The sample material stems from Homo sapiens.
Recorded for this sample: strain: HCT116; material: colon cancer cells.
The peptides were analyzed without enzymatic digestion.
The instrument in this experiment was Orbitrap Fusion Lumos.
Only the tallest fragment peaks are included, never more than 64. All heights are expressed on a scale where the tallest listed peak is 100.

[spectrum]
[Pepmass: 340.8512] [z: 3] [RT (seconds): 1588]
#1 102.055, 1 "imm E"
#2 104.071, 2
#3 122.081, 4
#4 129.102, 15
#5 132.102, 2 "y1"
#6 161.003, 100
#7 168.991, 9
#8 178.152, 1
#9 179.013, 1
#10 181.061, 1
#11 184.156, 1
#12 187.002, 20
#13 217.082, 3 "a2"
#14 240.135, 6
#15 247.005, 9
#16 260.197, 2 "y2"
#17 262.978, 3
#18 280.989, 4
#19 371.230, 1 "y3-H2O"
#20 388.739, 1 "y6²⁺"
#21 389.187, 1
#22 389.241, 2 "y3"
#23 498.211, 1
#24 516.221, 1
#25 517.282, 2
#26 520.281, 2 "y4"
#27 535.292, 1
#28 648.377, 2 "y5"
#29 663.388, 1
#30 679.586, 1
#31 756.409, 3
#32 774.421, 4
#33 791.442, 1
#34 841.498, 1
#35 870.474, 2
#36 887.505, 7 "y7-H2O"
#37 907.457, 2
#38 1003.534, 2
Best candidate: DEKKMEKL (prob. 90%)
Modified residues: none
Precursor error: -0.4 ppm
Cleavages seen: 6 of 7
Protein match: Talin-1 (TLN1, Q9Y490)
Protein positions: 154-161
Observed mass: 1019.532 Da